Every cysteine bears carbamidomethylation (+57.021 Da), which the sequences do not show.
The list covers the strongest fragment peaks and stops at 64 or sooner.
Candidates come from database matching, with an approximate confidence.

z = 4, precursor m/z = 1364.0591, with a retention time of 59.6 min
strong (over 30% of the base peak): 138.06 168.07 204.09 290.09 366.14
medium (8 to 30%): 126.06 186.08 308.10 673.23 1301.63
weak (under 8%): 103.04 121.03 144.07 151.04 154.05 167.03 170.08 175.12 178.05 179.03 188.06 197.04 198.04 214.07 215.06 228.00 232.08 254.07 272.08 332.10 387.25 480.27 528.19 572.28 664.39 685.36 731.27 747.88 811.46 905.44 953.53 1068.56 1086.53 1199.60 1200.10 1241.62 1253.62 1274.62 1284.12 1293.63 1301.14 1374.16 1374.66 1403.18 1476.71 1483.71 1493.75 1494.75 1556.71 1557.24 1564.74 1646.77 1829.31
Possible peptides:
  N(HexNAc5Hex6Fuc1NeuGc3)ISEGFSGIPDNVDAAFALPAHR - 90%
Mods: an N-glycan of composition HexNAc5Hex6Fuc1NeuGc3 on N1
Monoisotopic mass: 5452.2140 Da
Mass error: -1.2 ppm
Bond coverage: 7 of 22
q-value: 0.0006
Species: Mus musculus
Peak labels: HexNAc fragment oxonium at 138.06; HexNAc fragment oxonium at 144.07; HexNAc-2H2O oxonium at 168.07; y1 at 175.12; HexNAc-H2O oxonium at 186.08; HexNAc oxonium at 204.09; NeuGc-H2O oxonium at 290.09; NeuGc oxonium at 308.10; HexHexNAc oxonium at 366.14; y4 at 480.27; Hex2HexNAc oxonium at 528.19; y6 at 664.39; y7 at 811.46; b9 at 905.44; y9 at 953.53; y10 at 1068.56; Y0 2+ at 1199.60; Y1 2+ at 1301.14; Y1 2+ 13C at 1301.63; Y1+Fuc 2+ at 1374.16; Y1+Fuc 2+ 13C at 1374.66; Y3 2+ at 1483.71; y14 at 1493.75; y14 13C at 1494.75

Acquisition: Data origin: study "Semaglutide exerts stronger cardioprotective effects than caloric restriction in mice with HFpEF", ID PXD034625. Sample source (organism): Mus musculus. The sample: material: blood plasma. Peptides were produced with trypsin as the protease. Fragmentation technique: HCD.